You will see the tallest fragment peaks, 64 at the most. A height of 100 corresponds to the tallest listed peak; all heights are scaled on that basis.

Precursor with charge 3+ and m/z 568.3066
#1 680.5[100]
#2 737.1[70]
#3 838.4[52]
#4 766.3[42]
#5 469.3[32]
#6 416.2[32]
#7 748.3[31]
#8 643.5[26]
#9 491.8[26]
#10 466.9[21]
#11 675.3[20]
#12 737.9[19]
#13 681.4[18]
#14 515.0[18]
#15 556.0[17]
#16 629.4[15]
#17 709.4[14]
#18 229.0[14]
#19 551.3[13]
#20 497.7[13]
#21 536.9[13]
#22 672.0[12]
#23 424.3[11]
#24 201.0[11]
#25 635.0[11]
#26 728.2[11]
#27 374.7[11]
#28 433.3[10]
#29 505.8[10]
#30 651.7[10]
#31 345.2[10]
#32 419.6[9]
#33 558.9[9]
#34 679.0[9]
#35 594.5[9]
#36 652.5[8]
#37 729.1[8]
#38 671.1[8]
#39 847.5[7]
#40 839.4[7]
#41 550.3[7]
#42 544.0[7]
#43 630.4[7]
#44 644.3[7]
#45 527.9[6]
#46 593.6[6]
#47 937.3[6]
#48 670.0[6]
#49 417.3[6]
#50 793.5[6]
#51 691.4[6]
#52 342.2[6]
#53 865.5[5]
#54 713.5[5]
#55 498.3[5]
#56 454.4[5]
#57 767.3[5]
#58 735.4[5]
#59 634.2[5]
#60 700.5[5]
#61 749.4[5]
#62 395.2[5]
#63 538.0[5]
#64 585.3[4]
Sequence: VGEYILYVGGTGVTFK
Assignment confidence: strong
Modifications: none
Formula: C81H123N17O23
Bonds covered: 7 of 15
Neutral mass: 1701.898 Da
Annotated peaks:
#1 680.5[100] (none)
#2 737.1[70] (none)
#3 838.4[52] (b7)
#4 766.3[42] (y8)
#5 469.3[32] (b8^2)
#6 416.2[32] (none)
#7 748.3[31] (none)
#8 643.5[26] (none)
#9 491.8[26] (none)
#10 466.9[21] (none)
#11 675.3[20] (b6)
#12 737.9[19] (none)
#13 681.4[18] (none)
#14 515.0[18] (y10^2)
#15 556.0[17] (none)
#16 629.4[15] (none)
#17 709.4[14] (y7)
#18 229.0[14] (none)
#19 551.3[13] (y5)
#20 497.7[13] (b9^2)
#21 536.9[13] (none)
#22 672.0[12] (none)
#23 424.3[11] (y9-H2O^2)
#24 201.0[11] (none)
#25 635.0[11] (none)
#26 728.2[11] (none)
#27 374.7[11] (y8-H2O^2)
#28 433.3[10] (y9^2)
#29 505.8[10] (y10-H2O^2)
#30 651.7[10] (none)
#31 345.2[10] (none)
#32 419.6[9] (none)
#33 558.9[9] (none)
#34 679.0[9] (none)
#35 594.5[9] (none)
#36 652.5[8] (y6)
#37 729.1[8] (none)
#38 671.1[8] (none)
#39 847.5[7] (y9-H2O)
#40 839.4[7] (b7 M+1)
#41 550.3[7] (none)
#42 544.0[7] (none)
#43 630.4[7] (none)
#44 644.3[7] (none)
#45 527.9[6] (none)
#46 593.6[6] (none)
#47 937.3[6] (b8)
#48 670.0[6] (none)
#49 417.3[6] (none)
#50 793.5[6] (none)
#51 691.4[6] (y7-H2O)
#52 342.2[6] (none)
#53 865.5[5] (y9)
#54 713.5[5] (none)
#55 498.3[5] (none)
#56 454.4[5] (none)
#57 767.3[5] (y8 M+1)
#58 735.4[5] (none)
#59 634.2[5] (none)
#60 700.5[5] (none)
#61 749.4[5] (none)
#62 395.2[5] (y3)
#63 538.0[5] (none)
#64 585.3[4] (none)

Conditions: Peptides were generated by digestion with trypsin. Spectra were acquired by CID fragmentation; the instrument was LTQ Orbitrap Velos. Fragment masses are of low resolution, good to about 0.5 m/z.